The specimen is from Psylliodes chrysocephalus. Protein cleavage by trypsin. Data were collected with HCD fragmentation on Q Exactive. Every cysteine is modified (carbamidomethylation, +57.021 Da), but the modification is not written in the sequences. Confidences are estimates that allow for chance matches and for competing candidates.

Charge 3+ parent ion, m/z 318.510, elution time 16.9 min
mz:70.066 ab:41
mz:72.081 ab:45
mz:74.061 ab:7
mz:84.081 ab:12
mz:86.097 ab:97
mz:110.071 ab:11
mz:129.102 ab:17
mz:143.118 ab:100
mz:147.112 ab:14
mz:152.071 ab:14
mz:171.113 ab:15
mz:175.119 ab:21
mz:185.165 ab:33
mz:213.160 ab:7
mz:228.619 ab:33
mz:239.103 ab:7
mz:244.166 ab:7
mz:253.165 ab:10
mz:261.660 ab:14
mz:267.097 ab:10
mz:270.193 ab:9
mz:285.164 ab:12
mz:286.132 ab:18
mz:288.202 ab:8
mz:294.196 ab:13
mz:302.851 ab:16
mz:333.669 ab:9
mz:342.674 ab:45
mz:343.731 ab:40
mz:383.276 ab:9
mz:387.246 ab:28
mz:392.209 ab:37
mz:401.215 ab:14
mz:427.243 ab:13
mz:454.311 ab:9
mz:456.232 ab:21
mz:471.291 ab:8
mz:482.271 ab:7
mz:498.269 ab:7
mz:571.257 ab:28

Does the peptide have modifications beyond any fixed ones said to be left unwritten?
Nope.

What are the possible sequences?
GLVLDHGSR (prob. 0.99)

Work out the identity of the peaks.
175.119	y1
456.232	y4
228.619	y4^2+
571.257	y5
286.132	y5^2+
342.674	y6^2+
392.209	y7^2+
171.113	b2
333.669	y6-H2O^2+
143.118	a2
185.165	int. LV-CO
213.160	int. LV
72.081	immonium V
86.097	immonium L/I
110.071	immonium H

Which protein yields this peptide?
Chaperonin (PSYICH_LOCUS12621, A0A9P0D070), residues 208 to 216.

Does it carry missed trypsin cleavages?
None were missed.